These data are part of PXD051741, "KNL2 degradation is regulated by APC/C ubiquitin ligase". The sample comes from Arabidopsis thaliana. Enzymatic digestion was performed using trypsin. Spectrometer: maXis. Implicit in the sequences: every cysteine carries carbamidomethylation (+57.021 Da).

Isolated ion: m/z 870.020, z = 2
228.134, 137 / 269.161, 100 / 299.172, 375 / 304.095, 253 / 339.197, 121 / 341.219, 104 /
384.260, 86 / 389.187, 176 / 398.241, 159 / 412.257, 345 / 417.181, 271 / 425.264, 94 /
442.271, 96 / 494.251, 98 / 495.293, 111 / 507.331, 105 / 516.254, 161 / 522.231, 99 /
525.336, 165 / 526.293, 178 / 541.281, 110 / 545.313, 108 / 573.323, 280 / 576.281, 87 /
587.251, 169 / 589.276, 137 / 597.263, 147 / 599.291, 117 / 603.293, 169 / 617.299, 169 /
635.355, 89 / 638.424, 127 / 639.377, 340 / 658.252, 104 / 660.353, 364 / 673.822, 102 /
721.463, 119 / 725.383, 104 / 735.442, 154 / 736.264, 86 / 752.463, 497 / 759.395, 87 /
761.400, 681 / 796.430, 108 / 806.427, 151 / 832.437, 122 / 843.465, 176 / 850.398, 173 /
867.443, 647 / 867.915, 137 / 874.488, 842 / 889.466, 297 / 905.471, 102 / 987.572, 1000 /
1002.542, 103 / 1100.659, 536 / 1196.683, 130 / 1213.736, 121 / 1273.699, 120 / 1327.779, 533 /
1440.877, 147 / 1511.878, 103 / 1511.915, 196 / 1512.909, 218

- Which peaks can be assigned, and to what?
  y5 573.32
y6 +S 660.35
y7 +T 761.40
y8 +L 874.49
y9 +L 987.57
y10 +I 1100.66
y11 +L 1213.74
y12 +N 1327.78
y13 +L 1440.88
y14 +A 1511.92
b2 +VQ 228.13
b3 +A 299.17
b4 +L 412.26
b5 +N 526.29
b6 +L 639.38
b7 +I 752.46
b7-NH3 735.44
a4 384.26
int(LNL) 341.22
y14 isotope 1512.91

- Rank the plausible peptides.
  {"VQALNLILLTSPELSK": "99%"}